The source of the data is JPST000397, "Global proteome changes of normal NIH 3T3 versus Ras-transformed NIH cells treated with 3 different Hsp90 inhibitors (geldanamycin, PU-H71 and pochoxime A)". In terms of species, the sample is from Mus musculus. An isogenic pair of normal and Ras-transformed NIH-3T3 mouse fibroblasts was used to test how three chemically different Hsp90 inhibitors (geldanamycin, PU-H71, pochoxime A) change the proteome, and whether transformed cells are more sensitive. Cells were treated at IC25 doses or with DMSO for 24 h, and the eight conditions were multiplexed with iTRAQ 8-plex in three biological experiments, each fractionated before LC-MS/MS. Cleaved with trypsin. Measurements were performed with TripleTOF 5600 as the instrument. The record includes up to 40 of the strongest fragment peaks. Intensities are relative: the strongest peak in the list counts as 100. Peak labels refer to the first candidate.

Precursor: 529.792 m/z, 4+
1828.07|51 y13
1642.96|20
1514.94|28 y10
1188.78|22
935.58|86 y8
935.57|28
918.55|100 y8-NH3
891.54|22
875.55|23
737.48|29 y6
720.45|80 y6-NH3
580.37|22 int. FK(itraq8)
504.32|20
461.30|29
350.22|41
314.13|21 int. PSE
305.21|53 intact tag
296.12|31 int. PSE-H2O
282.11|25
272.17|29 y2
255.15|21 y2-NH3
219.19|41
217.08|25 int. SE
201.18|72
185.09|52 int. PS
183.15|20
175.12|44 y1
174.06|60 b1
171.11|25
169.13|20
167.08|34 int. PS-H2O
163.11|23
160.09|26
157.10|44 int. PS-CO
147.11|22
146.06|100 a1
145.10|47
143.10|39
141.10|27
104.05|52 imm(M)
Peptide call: (ac)-MDPSEFK(itraq8)PTPLRVPR (confidence 99%)
PTMs: acetylation on the N-terminus and an iTRAQ 8-plex tag on K7